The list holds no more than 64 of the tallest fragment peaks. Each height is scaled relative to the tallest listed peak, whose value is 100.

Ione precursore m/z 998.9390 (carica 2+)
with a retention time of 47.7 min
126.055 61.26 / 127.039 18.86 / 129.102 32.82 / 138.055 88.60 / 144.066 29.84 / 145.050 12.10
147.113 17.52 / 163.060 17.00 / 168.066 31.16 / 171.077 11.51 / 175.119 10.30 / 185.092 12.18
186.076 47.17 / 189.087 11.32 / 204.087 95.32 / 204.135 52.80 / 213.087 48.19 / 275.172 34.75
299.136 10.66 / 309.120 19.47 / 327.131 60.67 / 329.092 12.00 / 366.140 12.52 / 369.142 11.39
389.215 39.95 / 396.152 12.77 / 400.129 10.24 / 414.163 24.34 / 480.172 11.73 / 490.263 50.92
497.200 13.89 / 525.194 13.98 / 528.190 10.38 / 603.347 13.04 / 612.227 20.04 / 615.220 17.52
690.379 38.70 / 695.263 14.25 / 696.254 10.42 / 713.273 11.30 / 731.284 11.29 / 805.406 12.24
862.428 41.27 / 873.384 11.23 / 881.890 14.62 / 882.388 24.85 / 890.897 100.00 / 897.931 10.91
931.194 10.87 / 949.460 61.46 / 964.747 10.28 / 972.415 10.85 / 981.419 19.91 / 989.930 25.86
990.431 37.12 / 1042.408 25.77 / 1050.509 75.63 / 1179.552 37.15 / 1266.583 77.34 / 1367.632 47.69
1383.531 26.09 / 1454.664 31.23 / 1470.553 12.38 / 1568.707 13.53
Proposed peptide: ESPDNSTSETSGDSLTNAGK - 0.99
Elemental formula: C77H125N23O39
Mass error: +6.5 ppm
Cleavages seen: 17 of 19
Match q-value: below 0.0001
Observed mass: 1995.863 Da
Order not shown by the fragments: E1-S2, P3-D4
Marked peaks:
| m/z | ion |
|---|---|
| 890.897 | y18++ |
| 1266.583 | y13+ |
| 1050.509 | y11+ |
| 949.460 | y10+ |
| 327.131 | PDN internal |
| 204.135 | y2+ |
| 490.263 | y5+ |
| 213.087 | PD internal |
| 1367.632 | y14+ |
| 862.428 | y9+ |
| 389.215 | y4+ |
| 690.379 | y7+ |
| 1179.552 | y12+ |
| 990.431 | p-H2O++ iso1 |
| 275.172 | y3+ |
| 129.102 | y1-H2O+ |
| 1454.664 | y15+ |
| 989.930 | p-H2O++ |
| 882.388 | y18-NH3++ |
| 414.163 | SPDN internal |
| 612.227 | b6-H2O+ |
| 147.113 | y1+ |
| 881.890 | y18-H2O++ |
| 525.194 | b5-H2O+ |
| 1568.707 | y16+ |
| 603.347 | y6+ |
| 805.406 | y8+ |
| 185.092 | SP internal |
| 189.087 | a2+ |
| 713.273 | b7-H2O+ |
| 731.284 | b7+ |

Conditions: Species: Bombyx mori. The sample: extract: HILIC glycopeptide enrichment, trypsin in-solution digest. Proteolysis: trypsin. Peptides were fragmented with HCD and the spectra were recorded on Q Exactive HF.